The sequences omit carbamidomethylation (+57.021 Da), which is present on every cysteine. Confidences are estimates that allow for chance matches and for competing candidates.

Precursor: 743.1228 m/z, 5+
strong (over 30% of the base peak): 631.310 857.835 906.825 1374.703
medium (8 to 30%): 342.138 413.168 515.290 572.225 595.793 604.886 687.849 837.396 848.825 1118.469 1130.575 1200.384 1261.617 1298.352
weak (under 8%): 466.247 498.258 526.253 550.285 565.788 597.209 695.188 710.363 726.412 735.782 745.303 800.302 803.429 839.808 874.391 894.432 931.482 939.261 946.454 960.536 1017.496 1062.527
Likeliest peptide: MLPHAPGVQMQAIPEDAIPEES(ph)GDEDEDDPDKR
Assignment confidence: 0.90
Other possibilities: none close
Elemental formula: C151H236N41O62PS2
Calculated mass: 3710.5754 Da
Mass error: +0.6 ppm
Share of listed intensity explained: 72%
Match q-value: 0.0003
Protein match: Histone deacetylase 1 (HDAC1, Q13547)
Residues: 372-404
Protein's organism: Homo sapiens
Order not shown by the fragments: M1-A5, P6-V8, P14-I18, P19-D24, E25-D26, E27-D29, P30-R33
Assigned peaks:
y(4)	515.290
y(7)	874.391
y(9)	1118.469
y(15)^2+	906.825
y(15)^3+	604.886
b(5)	550.285
b(8)	803.429
b(9)	931.482
b(9)^2+	466.247
b(10)	1062.527
b(11)^2+	595.793
b(12)	1261.617
b(12)^2+	631.310
b(13)	1374.703
b(13)^2+	687.849
y(4)-NH3	498.258
y(15)-H3PO4^2+	857.835
int. PEDA	413.168
int. PEDAI	526.253
int. PEES(ph)GD	695.188

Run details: Sample source (organism): Homo sapiens. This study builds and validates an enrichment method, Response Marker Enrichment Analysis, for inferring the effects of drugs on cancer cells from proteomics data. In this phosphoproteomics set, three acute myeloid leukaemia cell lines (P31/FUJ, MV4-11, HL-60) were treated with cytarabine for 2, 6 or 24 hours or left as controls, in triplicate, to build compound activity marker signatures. Recorded for this sample: strain: MV4-11; material: acute myeloid leukaemia cell line cells; health: acute myeloid leukaemia; treatment: cytarabine; dose: 2 µM; time: 24 h; extract: phosphopeptide enrichment (TiO2). Peptides were generated by digestion with trypsin. Note that the instrument was Q Exactive.